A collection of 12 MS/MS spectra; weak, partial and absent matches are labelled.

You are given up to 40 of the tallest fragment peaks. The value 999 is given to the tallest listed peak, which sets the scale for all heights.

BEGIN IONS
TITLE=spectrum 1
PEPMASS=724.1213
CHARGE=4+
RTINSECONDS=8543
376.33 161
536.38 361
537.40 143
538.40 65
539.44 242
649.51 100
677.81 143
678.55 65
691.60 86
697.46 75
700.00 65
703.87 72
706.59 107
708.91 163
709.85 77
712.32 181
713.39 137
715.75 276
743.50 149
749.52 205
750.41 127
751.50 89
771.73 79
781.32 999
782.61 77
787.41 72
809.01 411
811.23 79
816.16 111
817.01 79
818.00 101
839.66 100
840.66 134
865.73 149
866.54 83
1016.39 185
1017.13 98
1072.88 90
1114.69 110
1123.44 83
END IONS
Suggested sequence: [TMT6plex]-AYWQVHMDQLEVGN[Deamidated]ELTLC[Carbamidomethyl]K[TMT6plex], 40%; or [TMT6plex]-AYWQ[Deamidated]VHMDQLEVGNELTLC[Carbamidomethyl]K[TMT6plex], 30%; or [TMT6plex]-AYWQVHMDQ[Deamidated]LEVGNELTLC[Carbamidomethyl]K[TMT6plex], 15%; or something else, 15%
Peak labels (top candidate):
  536.38 y2+
  1016.39 b15++
  376.33 y1+
  865.73 b12++
  537.40 y2+ isotope
  816.16 b11++
  649.51 y3+
  1072.88 b16++
  1123.44 b17++

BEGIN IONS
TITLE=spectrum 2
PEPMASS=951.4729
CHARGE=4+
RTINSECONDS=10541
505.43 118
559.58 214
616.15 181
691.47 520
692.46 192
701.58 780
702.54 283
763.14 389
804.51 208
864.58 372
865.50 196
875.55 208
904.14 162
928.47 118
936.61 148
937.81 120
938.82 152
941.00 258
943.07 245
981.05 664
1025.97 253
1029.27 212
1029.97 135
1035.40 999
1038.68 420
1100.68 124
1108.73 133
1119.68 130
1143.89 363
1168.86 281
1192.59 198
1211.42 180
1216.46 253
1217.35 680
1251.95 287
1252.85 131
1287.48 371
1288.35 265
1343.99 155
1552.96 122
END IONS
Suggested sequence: [TMT6plex]-AFAGDIANQLATDAVQIFGGYGFNTEYPVEK[TMT6plex] and a calcium ion in place of two protons (+37.947 Da), position not fixed by the fragments, 40%; or something else, 60%
Peak labels:
  701.58 y4+
  691.47 b5+
  1038.68 b18++
  864.58 y5+
  1287.48 y21++
  1143.89 y18++
  1251.95 y20++
  702.54 y4+ isotope
  559.58 b9++
  875.55 b7+
  804.51 b6+
  865.50 y5+ isotope
  692.46 b5+ isotope
  616.15 b10++
  1343.99 y22++
  1100.68 b9-NH3+
  505.43 y2+

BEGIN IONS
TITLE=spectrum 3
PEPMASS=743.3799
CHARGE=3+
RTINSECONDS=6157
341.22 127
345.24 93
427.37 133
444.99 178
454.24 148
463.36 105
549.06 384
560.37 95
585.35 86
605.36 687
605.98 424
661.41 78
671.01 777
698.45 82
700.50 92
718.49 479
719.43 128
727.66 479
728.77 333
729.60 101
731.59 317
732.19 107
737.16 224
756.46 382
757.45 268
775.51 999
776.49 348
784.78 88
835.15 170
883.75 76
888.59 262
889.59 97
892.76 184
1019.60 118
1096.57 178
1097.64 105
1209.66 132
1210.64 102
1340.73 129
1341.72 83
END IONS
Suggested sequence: [TMT6plex]-DPEGQPGGELMLGGTDS[Dehydrated]K[TMT6plex], 50%; or [TMT6plex]-DPEGQPGGELMLGGTD[Dehydrated]SK[TMT6plex], 35%; or something else, 15%
Peak labels (top candidate):
  775.51 y6+
  671.01 b11++
  605.36 b10++
  718.49 y5+
  727.66 b12++
  549.06 b9++
  756.46 b5+
  776.49 y6+ isotope
  888.59 y7+
  737.16 y13++
  892.76 b16++
  444.99 y7++
  1096.57 b9+
  835.15 b15++
  427.37 y2-H2O+ or b6++
  1209.66 b10+
  1340.73 b11+
  719.43 y5+ isotope
  1019.60 y8+
  1097.64 b9+ isotope
  1210.64 b10+ isotope
  889.59 y7+ isotope
  560.37 y3+
  345.24 b1+
  700.50 y5-H2O+
  784.78 b14++
  1341.72 b11+ isotope
  661.41 y4+
  883.75 b16-H2O++

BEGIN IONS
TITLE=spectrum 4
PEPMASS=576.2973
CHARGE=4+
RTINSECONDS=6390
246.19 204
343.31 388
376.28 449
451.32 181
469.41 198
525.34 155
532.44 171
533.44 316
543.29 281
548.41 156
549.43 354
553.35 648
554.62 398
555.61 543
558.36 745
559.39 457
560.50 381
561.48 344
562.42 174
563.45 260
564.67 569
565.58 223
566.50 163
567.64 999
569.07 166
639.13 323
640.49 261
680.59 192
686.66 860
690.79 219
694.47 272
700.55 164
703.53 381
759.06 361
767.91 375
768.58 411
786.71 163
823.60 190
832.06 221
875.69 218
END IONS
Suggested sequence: [TMT6plex]-IPLSQEEIPLQGHAFEAR and a calcium ion in place of two protons (+37.947 Da), position not fixed by the fragments, 90%
From protein: Methylcrotonoyl-CoA carboxylase subunit alpha, mitochondrial (Mccc1, Q99MR8)
Peak labels:
  553.35 b3+
  343.31 b1+
  703.53 y12++
  767.91 y13++ or b12++
  759.06 b12-H2O++ or y13-H2O++
  639.13 y11++
  543.29 y4-NH3+
  694.47 y12-H2O++
  640.49 b4+
  832.06 y14++
  875.69 y15++
  246.19 y2+
  469.41 y12+++

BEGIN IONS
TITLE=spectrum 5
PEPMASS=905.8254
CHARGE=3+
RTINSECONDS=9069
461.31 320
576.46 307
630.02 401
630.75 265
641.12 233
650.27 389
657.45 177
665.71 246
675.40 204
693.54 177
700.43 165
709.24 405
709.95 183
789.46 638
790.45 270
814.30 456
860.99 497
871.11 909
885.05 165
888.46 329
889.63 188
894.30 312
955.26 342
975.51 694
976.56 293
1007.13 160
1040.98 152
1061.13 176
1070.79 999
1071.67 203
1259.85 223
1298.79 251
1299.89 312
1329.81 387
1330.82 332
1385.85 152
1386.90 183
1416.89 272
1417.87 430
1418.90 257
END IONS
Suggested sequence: [TMT6plex]-LNVTSTWN[Deamidated]LASPLLSVNVDGTQR, 60%; or [TMT6plex]-LN[Deamidated]VTSTWNLASPLLSVNVDGTQR, 20%; or something else, 20%
Peak labels (top candidate):
  1070.79 b18++
  871.11 b14++
  975.51 y9+
  789.46 y7+
  814.30 b13++
  1417.87 b11+
  709.24 b11++
  650.27 y12++
  955.26 b16-H2O++
  888.46 y8+
  461.31 y4+
  576.46 y5+
  976.56 y9+ isotope
  790.45 y7+ isotope
  1418.90 b11+ isotope
  1298.79 y12+
  641.12 y12-H2O++
  1259.85 b9+
  675.40 y6+
  889.63 y8+ isotope
  693.54 y13++
  657.45 b4+
  700.43 b11-H2O++
  1385.85 y13+

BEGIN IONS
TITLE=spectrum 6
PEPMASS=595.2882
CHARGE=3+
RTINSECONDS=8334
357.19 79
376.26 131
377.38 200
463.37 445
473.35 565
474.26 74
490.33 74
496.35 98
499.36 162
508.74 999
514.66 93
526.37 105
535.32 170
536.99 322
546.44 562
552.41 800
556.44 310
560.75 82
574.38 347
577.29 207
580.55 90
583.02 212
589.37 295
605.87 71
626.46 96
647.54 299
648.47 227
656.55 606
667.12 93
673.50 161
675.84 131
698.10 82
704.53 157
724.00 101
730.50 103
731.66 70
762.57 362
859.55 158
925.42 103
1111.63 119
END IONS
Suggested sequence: [TMT6plex]-AGDTVGEGDLLVELE + a calcium ion in place of two protons (+37.947 Da) (site open), 40%; or something else, 60%
Peak labels:
  473.35 b3+
  762.57 b13++
  574.38 b4+
  556.44 b4-H2O+
  589.37 precursor-H2O+++
  583.02 b10-H2O++
  535.32 b9++
  673.50 b5+
  859.55 b7+
  1111.63 y10+
  526.37 b9-H2O++
  730.50 b6+
  925.42 y8+
  698.10 b12++
  474.26 b3+ isotope
  605.87 y11++

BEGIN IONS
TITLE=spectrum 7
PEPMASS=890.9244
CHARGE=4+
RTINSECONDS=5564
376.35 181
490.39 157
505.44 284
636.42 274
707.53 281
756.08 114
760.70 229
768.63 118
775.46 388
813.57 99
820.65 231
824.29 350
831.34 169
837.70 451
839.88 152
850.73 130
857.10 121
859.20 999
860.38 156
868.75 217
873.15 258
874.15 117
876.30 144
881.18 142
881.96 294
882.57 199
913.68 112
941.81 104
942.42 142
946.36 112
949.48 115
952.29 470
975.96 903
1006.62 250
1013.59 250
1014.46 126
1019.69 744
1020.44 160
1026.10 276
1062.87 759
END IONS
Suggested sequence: [TMT6plex]-NSM[Dioxidation]HVDMADEAYSIGPAPSQQSYLAMEK[TMT6plex], 20%; or [TMT6plex]-NSMHVDM[Dioxidation]ADEAYSIGPAPSQQSYLAMEK[TMT6plex], 20%; or something else, 60%
Peak labels (top candidate):
  505.44 y2+
  707.53 y4+
  1026.10 b17++
  636.42 y3+
  820.65 y5+
  868.75 y14++
  376.35 y1+
  857.10 b13++
  756.08 y11++
  913.68 b14++
  813.57 b12++ or b5-NH3+

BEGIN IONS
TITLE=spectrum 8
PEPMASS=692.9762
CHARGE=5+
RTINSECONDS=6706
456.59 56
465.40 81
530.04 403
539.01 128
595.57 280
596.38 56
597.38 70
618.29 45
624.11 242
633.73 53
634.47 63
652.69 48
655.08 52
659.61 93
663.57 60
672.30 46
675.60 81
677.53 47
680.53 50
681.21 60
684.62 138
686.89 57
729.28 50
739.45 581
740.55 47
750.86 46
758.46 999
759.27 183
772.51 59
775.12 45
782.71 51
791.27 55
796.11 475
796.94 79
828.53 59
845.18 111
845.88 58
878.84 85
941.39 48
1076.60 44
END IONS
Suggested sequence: no confident match

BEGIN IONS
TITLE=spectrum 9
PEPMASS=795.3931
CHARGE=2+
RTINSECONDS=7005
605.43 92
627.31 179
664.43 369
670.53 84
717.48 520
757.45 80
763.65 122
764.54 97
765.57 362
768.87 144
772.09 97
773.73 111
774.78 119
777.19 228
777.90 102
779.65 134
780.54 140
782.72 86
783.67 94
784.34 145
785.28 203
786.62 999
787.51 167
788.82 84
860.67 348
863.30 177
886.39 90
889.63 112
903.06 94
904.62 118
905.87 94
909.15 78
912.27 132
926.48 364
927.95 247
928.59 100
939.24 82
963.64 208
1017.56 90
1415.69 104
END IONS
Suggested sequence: [TMT6plex]-MEDALDNYVIR with a sodium ion in place of a proton (+21.982 Da); the site is not settled, 30%; or something else, 70%
Peak labels:
  786.62 precursor-H2O++
  664.43 y5+
  926.48 b6+
  963.64 y8+
  627.31 b3+
  1415.69 b10+

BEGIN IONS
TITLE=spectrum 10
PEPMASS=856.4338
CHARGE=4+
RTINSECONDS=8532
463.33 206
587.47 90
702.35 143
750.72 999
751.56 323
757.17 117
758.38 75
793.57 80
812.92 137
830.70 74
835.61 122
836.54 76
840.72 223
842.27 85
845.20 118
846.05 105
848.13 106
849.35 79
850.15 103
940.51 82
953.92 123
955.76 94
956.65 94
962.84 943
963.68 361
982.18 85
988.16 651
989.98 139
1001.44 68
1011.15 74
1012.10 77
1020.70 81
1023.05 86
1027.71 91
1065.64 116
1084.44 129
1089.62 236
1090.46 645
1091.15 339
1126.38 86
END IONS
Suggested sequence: [TMT6plex]-NIFSFYLNRDPEGQPGGELMLGGTDSK[TMT6plex], carrying a sodium ion in place of a proton (+21.982 Da) at an undetermined site, 25%; or something else, 75%
Peak labels:
  750.72 b10++
  962.84 y17++
  463.33 y2+
  757.17 y13++
  940.51 y24+++
  793.57 y6+
  1011.15 y18-H2O++
  1001.44 b6+

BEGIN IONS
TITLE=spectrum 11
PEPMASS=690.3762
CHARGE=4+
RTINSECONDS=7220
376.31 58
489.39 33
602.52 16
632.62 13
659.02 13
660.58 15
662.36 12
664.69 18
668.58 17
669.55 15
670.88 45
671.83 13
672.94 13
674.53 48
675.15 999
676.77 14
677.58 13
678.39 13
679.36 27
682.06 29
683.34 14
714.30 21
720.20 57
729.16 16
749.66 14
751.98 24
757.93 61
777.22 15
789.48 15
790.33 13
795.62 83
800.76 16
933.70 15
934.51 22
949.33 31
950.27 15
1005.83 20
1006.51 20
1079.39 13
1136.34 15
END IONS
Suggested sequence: [TMT6plex]-IITHPNFN[Deamidated]GNTLDNDIM[Oxidation]LIK[TMT6plex], 55%; or [TMT6plex]-IITHPNFNGN[Deamidated]TLDNDIM[Oxidation]LIK[TMT6plex], 10%; or [TMT6plex]-IITHPN[Deamidated]FNGNTLDNDIM[Oxidation]LIK[TMT6plex], 10%; or something else, 25%
Peak labels (top candidate):
  376.31 y1+
  489.39 y2+
  949.33 b15++
  1005.83 b16++

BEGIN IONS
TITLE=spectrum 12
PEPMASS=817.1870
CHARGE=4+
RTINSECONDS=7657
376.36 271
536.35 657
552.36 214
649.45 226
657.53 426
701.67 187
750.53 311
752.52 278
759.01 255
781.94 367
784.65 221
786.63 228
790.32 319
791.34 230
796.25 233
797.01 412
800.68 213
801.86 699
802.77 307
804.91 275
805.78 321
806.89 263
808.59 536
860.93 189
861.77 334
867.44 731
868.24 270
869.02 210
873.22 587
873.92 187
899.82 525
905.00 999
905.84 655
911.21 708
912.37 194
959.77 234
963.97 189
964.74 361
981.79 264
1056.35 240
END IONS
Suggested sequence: no confident match

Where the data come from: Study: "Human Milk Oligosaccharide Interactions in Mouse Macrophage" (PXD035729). The material is from Mus musculus. Photoactivatable diazirine-alkyne probes derived from human milk oligosaccharides were used to capture, enrich and identify their protein binding partners in live RAW264.7 mouse macrophages. Probe-crosslinked proteins were enriched and quantified by TMT multiplexing, comparing four HMO probes against a control probe and, for the 3'-sialyllactose probe, competition with excess free 3'-sialyllactose. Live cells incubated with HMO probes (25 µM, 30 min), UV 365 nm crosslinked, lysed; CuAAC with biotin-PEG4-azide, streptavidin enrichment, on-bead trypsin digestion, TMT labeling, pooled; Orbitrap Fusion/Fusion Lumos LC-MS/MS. The sample: strain: RAW 264.7; material: macrophage cells; extract: streptavidin enrichment of probe-crosslinked proteins. enzyme=trypsin. The spectra were recorded with CID fragmentation. Fragment masses are of low resolution, good to about 0.5 m/z.